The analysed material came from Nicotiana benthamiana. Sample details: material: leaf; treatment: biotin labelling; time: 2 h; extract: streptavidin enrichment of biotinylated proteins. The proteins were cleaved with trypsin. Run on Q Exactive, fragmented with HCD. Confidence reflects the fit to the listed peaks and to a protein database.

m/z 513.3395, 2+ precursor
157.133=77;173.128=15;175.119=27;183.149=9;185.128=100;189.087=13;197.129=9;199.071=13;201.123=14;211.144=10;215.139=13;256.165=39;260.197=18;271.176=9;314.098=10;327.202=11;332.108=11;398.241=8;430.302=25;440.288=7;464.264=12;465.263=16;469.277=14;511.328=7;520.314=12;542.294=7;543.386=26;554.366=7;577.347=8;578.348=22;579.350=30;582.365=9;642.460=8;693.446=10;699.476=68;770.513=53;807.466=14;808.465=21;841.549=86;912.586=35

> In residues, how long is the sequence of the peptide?
Its length is 11 residues.

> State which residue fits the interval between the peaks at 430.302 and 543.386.
The interval measures 113.084 and matches leucine or isoleucine (L/I), residue mass 113.084.

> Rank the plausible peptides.
LAAAGVLGILK
How sure: near certain

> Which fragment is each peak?
| m/z | ion |
|---|---|
| 157.133 | a2 |
| 185.128 | b2 |
| 256.165 | b3 |
| 260.197 | y2 |
| 327.202 | b4 |
| 430.302 | y4 |
| 543.386 | y5 |
| 642.460 | y6 |
| 699.476 | y7 |
| 770.513 | y8 |
| 841.549 | y9 |
| 912.586 | y10 |

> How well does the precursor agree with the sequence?
By calculation the m/z is 513.3395, which means an error of 0.0 ppm.